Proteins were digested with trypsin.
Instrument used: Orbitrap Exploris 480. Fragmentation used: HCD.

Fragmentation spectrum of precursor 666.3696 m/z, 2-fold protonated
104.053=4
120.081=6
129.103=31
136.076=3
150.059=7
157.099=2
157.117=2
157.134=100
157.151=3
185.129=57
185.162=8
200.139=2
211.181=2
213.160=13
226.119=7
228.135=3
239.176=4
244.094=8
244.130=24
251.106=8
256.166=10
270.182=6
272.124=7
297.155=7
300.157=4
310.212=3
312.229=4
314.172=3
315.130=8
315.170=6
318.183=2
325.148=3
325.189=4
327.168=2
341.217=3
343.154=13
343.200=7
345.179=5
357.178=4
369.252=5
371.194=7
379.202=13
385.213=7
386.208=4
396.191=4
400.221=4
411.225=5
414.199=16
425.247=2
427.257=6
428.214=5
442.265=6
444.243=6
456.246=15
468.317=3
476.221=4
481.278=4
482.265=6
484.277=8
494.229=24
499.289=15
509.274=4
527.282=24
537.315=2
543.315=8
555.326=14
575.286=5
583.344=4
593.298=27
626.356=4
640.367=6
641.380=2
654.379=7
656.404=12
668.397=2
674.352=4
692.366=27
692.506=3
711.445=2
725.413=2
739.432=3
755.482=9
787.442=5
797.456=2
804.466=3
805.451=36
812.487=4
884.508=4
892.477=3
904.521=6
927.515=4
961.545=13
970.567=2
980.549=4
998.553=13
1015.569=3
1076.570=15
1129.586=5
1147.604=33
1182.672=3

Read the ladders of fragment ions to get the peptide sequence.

The neutral mass of the precursor (m/z 666.3696, 2+) is 1330.725 Da.

y series read C-terminus first; origin at water plus a proton (19.018):
y1 150.059: +131.041 = M
y2 251.106: +101.047 = T
y3 379.202: +128.096 = K
y4 494.229: +115.027 = D
y5 593.298: +99.069 = V
y6 692.366: +99.068 = V
y7 805.451: +113.085 = L/I
y8 904.521: +99.070 = V
y9 961.545: +57.024 = G
y10 1076.570: +115.025 = D
y11 1147.604: +71.034 = A
Last y ion to whole peptide (MH+): 184.13 = a gap that fits A + L/I (order open)

The b ions, taken from the N-terminus, build up from a proton (1.007):
b2 185.129: +184.122 = a gap that fits A + L/I (order open)
b3 256.166: +71.037 = A
b4 371.194: +115.028 = D
b5 428.214: +57.020 = G
b6 527.282: +99.068 = V
b7 640.367: +113.085 = L/I
b8 739.432: +99.065 = V
b? 1182.672: +443.240 = a stretch that the mass alone does not identify
Step from the last b ion to MH+ less water: 131.05 = M

Combined: [184.122 Da]ADGVLVVDKTM. These steps give only the mass of each gap. Any L could be I.

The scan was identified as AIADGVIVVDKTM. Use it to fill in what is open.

- AI: calculated 184.121, observed 184.122
Calculated mass 1330.717 Da; observed 1330.725 Da.

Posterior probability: 0.99
Peaks accounted for: 150.059 y1 | 251.106 y2 | 379.202 y3 | 494.229 y4 | 593.298 y5 | 692.366 y6 | 805.451 y7 | 904.521 y8 | 961.545 y9 | 481.278 y9^2+ | 1076.570 y10 | 1147.604 y11 | 185.129 b2 | 256.166 b3 | 371.194 b4 | 428.214 b5 | 527.282 b6 | 640.367 b7 | 739.432 b8 | 1182.672 b12 | 476.221 y4-18 | 575.286 y5-18 | 674.352 y6-18 | 787.442 y7-18 | 1129.586 y11-18 | 509.274 b6-18 | 157.134 a2 | 343.200 a4 | 400.221 a5 | 499.289 a6 | 711.445 a8 | 129.103 int(GV-28) | 157.099 int(GV) | 213.160 int(VI) | 244.094 int(ADG) | 244.130 int(DK) | 270.182 int(GVI) | 272.124 int(DGV) | 300.157 int(IAD) | 312.229 int(VIV) | 314.172 int(VVD) | 327.168 int(DKT-18) | 345.179 int(DKT) | 357.178 int(IADG) | 369.252 int(GVIV) | 427.257 int(IVVD) | 442.265 int(VVDK) | 444.243 int(VDKT) | 104.053 imm(M)